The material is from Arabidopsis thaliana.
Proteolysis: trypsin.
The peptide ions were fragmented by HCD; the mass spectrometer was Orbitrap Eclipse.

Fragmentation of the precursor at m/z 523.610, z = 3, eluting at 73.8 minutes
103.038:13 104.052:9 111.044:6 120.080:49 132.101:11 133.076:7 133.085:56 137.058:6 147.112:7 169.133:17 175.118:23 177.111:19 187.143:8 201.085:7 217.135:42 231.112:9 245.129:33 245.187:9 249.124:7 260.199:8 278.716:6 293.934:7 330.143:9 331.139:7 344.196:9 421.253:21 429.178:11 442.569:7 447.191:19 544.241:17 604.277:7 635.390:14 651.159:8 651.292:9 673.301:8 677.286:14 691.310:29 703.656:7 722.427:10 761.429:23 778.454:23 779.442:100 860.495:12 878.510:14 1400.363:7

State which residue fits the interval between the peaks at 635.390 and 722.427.
The spacing of 87.037 matches serine (S), whose residue mass is 87.032.

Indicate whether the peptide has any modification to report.
Negative.

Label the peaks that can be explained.
175.12 y1, 421.25 y3, 635.39 y5, 722.43 y6, 779.44 y7, 878.51 y8, 245.13 b2, 447.19 b4, 544.24 b5, 691.31 b6, 761.43 y7-H2O, 860.50 y8-H2O, 429.18 b4-H2O, 673.30 b6-H2O, 217.14 a2, 231.11 TF-H2O internal, 249.12 TF internal, 344.20 PFV internal, 104.05 M immonium, 120.08 F immonium

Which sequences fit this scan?
IMSDPFVGSLTFVR
Probability correct: 99%
Next best: none

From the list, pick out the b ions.
b2, b4, b5 and b6.

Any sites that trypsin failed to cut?
None.